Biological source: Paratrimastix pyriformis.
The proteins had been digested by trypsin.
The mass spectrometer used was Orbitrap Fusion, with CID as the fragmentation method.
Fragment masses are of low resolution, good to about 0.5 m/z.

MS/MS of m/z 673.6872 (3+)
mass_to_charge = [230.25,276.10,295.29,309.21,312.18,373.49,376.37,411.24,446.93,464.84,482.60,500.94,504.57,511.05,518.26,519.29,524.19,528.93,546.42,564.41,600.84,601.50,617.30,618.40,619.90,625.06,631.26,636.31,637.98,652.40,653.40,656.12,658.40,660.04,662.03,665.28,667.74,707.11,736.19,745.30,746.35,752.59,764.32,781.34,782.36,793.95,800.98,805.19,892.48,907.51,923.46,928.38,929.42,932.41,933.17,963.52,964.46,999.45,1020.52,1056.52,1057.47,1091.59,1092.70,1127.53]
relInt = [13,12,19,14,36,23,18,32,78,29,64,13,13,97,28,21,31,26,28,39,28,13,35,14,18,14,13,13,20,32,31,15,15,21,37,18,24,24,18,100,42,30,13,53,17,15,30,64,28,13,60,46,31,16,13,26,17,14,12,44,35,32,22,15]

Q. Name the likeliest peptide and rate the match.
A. {"(+229.16)-QC(+57.02)VQFAGAFEQLVHR": 0.99}

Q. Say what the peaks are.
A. 312.18 -> y2 | 411.24 -> y3 | 464.84 -> y7++ | 511.05 -> b7++ | 518.26 -> b2 | 524.19 -> y4 | 528.93 -> y9++ | 546.42 -> b8++ | 564.41 -> y10++ | 617.30 -> b3 | 618.40 -> b3 isotope | 619.90 -> b9++ | 637.98 -> y11++ | 652.40 -> y5 | 667.74 -> prec-H2O+++ | 745.30 -> b4 | 746.35 -> b4 isotope | 764.32 -> y6-NH3 | 781.34 -> y6 | 782.36 -> y6 isotope | 805.19 -> b12++ | 892.48 -> b5 | 923.46 -> b14++ | 928.38 -> y7 | 929.42 -> y7 isotope | 963.52 -> b6 | 964.46 -> b6 isotope | 999.45 -> y8 | 1020.52 -> b7 | 1056.52 -> y9 | 1057.47 -> y9 isotope | 1091.59 -> b8 | 1092.70 -> b8 isotope | 1127.53 -> y10

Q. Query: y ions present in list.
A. y2, y3, y4, y5, y6, y7, y8, y9, y10 and y11.

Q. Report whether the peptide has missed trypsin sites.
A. It has none.

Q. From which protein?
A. Highly reducing polyketide synthase sdnO (PAPYR_8743, A0ABQ8UFG9), residues 860 to 874.

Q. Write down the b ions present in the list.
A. b2, b3, b4, b5, b6, b7, b8, b9, b12 and b14.